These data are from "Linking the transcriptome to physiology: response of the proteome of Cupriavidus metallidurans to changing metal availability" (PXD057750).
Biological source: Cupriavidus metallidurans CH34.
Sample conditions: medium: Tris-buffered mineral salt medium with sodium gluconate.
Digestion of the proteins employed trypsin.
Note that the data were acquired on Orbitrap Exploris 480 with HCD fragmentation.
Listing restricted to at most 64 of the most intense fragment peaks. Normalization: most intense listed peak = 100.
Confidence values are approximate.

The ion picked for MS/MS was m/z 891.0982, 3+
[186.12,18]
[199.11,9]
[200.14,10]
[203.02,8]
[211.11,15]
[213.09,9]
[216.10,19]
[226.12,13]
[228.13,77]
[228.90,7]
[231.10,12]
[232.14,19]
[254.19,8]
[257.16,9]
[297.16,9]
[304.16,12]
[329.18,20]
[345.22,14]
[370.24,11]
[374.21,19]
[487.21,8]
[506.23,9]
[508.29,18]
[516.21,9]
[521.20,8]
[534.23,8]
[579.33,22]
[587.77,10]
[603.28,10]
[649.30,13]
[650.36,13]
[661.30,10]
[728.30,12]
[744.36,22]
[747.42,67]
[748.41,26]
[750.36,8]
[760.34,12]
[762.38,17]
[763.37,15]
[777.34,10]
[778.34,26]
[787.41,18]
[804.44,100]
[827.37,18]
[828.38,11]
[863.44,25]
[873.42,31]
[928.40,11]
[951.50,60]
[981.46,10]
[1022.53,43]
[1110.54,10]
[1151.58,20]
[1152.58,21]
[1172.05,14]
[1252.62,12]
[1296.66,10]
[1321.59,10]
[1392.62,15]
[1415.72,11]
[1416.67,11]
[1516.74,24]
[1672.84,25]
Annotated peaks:
mz,ion
232.14,y2+
345.22,y3+
508.29,y4+
579.33,y5+
650.36,y6+
747.42,y7+
374.21,y7++
804.44,y8+
951.50,y9+
1022.53,y10+
1151.58,y11+
1252.62,y12+
1415.72,y13+
1516.74,y14+
1672.84,y16+
1172.05,y22++
228.13,b2+
329.18,b3+
787.41,y8-NH3+
750.36,y14-NH3++
211.11,b2-NH3+
981.46,b9-H2O+
200.14,a2+
199.11,internal-TP
213.09,internal-PD
216.10,internal-NT
226.12,internal-GPA
231.10,internal-TE
297.16,internal-GPAA
1152.58,y11+ 13C
Peptide matches:
1) LNTPDASYHGVTYTEAFGPAAYIGR: high, 99%
Molecular formula: C121H175N31O38 | Precursor mass error: +0.5 ppm | Share of listed intensity explained: 62% | Backbone bonds with an ion: 16 of 24 | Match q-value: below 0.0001